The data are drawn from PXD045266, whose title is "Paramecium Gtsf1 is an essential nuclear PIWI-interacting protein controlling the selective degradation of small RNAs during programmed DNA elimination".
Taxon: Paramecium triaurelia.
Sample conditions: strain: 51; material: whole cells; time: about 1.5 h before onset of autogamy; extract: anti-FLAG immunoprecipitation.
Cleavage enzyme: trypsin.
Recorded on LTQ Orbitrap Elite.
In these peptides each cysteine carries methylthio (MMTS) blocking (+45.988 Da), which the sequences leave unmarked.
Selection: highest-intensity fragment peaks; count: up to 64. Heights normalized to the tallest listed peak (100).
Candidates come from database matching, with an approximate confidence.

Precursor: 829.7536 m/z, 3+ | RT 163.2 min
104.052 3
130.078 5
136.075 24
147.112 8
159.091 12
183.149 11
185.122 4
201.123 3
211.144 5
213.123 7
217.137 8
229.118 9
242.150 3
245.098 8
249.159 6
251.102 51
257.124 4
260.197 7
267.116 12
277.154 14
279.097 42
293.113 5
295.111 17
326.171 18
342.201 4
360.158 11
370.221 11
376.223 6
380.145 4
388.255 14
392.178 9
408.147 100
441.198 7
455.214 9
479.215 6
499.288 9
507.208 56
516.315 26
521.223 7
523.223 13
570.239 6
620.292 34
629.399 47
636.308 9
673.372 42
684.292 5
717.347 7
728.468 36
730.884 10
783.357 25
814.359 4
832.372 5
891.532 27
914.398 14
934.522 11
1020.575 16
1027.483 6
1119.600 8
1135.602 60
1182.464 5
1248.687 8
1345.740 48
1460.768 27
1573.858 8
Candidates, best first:
1) DYEVIYMIDPIDEYVIQQLK (0.50)
2) DYEVLYMIDPIDEYVIQQLK (0.50)
Observed mass: 2486.239 Da
Ions assigned under the best match:
* 104.052 = M immonium
* 136.075 = Y immonium
* 147.112 = y1
* 183.149 = internal PI-CO
* 201.123 = internal EV-CO
* 211.144 = internal PI
* 229.118 = internal EV
* 242.150 = internal IQ
* 249.159 = internal IY-CO
* 251.102 = a2
* 257.124 = internal QQ
* 260.197 = y2
* 267.116 = internal YM-CO
* 277.154 = internal IY
* 279.097 = b2
* 293.113 = internal YE
* 295.111 = internal YM
* 326.171 = internal IDP
* 342.201 = internal EVI
* 360.158 = internal MID
* 376.223 = internal VIY
* 380.145 = a3
* 388.255 = y3
* 441.198 = internal DPID
* 455.214 = internal PIDE
* 479.215 = a4
* 499.288 = y4-NH3
* 507.208 = b4
* 516.315 = y4
* 521.223 = internal IDEY
* 523.223 = internal YMID
* 620.292 = b5
* 629.399 = y5
* 673.372 = y11++
* 717.347 = internal PIDEYV
* 728.468 = y6
* 730.884 = y12++
* 783.357 = b6
* 891.532 = y7
* 914.398 = b7
* 1020.575 = y8
* 1027.483 = b8
* 1135.602 = y9
* 1248.687 = y10
* 1345.740 = y11
* 1460.768 = y12
* 1573.858 = y13